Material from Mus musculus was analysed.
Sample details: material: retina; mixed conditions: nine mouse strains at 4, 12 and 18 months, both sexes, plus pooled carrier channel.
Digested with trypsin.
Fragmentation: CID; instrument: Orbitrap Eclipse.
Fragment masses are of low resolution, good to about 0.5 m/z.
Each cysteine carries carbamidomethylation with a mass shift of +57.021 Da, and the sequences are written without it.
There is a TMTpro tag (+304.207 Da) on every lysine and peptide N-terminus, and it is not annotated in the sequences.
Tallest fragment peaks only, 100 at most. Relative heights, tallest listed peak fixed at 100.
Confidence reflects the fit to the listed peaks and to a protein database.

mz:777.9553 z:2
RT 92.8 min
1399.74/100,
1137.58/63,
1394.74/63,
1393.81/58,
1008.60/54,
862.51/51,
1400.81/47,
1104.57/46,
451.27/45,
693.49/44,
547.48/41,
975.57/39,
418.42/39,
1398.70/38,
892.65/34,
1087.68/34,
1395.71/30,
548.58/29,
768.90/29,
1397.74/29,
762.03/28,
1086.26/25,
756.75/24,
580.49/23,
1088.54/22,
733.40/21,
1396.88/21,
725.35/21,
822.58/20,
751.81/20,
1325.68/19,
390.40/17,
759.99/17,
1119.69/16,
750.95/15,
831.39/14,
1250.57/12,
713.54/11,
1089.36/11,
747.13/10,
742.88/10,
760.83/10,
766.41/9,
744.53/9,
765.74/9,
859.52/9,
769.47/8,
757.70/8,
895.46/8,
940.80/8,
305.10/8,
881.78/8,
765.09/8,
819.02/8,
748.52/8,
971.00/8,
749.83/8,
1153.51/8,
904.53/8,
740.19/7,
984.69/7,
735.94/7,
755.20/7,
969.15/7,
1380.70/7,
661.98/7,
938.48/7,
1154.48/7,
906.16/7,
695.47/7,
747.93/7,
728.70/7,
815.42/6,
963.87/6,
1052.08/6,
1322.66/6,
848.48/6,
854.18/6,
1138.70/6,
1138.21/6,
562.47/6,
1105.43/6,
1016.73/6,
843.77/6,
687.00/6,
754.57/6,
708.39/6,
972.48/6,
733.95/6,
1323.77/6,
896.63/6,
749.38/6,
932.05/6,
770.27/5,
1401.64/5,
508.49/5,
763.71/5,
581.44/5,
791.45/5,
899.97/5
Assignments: y1 +K = 451.27 | y2 +E = 580.49 | y3 +L = 693.49 | y4 +E = 822.58 | y5 +W = 1008.60 | y6 +E = 1137.58 | b1 +I = 418.42 | b2 +E = 547.48 | b3 +W = 733.40 | b4 +E = 862.51 | b5 +L = 975.57 | b6 +E = 1104.57 | y2-H2O = 562.47 | y6-H2O = 1119.69 | a1 = 390.40 | precursor-H2O 2+ = 768.90 | y2 iso1 = 581.44 | b6 iso1 = 1105.43
Top hit: IEWELEK (prob. 99%)
Chemical formula: C60[13C]14H117N11[15N]4O20
Theoretical neutral mass: 1553.8950 Da
Precursor mass error: +0.6 ppm
Intensity explained: 33%
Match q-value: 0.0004
Protein: IQ motif and SEC7 domain-containing protein 3 (Iqsec3, Q3TES0)
Protein's organism: Mus musculus
Neutral mass: 1553.896 Da